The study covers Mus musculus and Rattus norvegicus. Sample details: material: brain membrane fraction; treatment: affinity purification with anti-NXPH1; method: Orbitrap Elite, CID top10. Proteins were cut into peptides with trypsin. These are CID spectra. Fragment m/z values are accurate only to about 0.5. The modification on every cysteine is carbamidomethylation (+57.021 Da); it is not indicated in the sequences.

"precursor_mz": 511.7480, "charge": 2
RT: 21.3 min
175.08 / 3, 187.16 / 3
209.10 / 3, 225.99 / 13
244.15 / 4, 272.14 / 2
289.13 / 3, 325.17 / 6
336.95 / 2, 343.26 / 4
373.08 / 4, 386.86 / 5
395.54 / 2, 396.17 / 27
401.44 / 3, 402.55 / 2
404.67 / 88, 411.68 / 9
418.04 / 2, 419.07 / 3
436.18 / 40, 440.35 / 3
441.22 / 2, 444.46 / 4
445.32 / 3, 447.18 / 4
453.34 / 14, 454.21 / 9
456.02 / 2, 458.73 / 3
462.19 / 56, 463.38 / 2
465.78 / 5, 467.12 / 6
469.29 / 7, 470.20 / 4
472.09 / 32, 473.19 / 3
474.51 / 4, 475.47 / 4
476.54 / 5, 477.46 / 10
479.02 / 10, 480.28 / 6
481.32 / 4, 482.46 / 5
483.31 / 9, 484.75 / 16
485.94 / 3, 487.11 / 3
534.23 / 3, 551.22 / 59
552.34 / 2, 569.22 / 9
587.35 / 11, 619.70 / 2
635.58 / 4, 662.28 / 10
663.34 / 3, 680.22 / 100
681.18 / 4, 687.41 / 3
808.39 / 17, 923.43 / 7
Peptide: VDKEDFNR, 99%
Mods: none
Molecular formula: C43H67N13O16
Calculated monoisotopic mass: 1021.4829 Da
Error: -1.4 ppm
Share of listed intensity explained: 68%
Neutral mass: 1021.481 Da
Residues whose order the peaks leave open: none
Fragment annotation:
175.08 / 3 = y1, 187.16 / 3 = a2
209.10 / 3 = n/a, 225.99 / 13 = n/a
244.15 / 4 = n/a, 272.14 / 2 = y2-NH3
289.13 / 3 = y2, 325.17 / 6 = b3-H2O
336.95 / 2 = n/a, 343.26 / 4 = b3
373.08 / 4 = n/a, 386.86 / 5 = n/a
395.54 / 2 = n/a, 396.17 / 27 = n/a
401.44 / 3 = n/a, 402.55 / 2 = n/a
404.67 / 88 = y6²⁺, 411.68 / 9 = n/a
418.04 / 2 = n/a, 419.07 / 3 = n/a
436.18 / 40 = y3, 440.35 / 3 = n/a
441.22 / 2 = n/a, 444.46 / 4 = n/a
445.32 / 3 = n/a, 447.18 / 4 = n/a
453.34 / 14 = y7-H2O²⁺, 454.21 / 9 = n/a
456.02 / 2 = n/a, 458.73 / 3 = n/a
462.19 / 56 = y7²⁺, 463.38 / 2 = n/a
465.78 / 5 = n/a, 467.12 / 6 = n/a
469.29 / 7 = n/a, 470.20 / 4 = n/a
472.09 / 32 = b4, 473.19 / 3 = b4 M+1
474.51 / 4 = n/a, 475.47 / 4 = n/a
476.54 / 5 = n/a, 477.46 / 10 = n/a
479.02 / 10 = n/a, 480.28 / 6 = n/a
481.32 / 4 = n/a, 482.46 / 5 = n/a
483.31 / 9 = n/a, 484.75 / 16 = n/a
485.94 / 3 = n/a, 487.11 / 3 = n/a
534.23 / 3 = y4-NH3, 551.22 / 59 = y4
552.34 / 2 = y4 M+1, 569.22 / 9 = b5-H2O
587.35 / 11 = b5, 619.70 / 2 = n/a
635.58 / 4 = n/a, 662.28 / 10 = y5-H2O
663.34 / 3 = n/a, 680.22 / 100 = y5
681.18 / 4 = y5 M+1, 687.41 / 3 = n/a
808.39 / 17 = y6, 923.43 / 7 = y7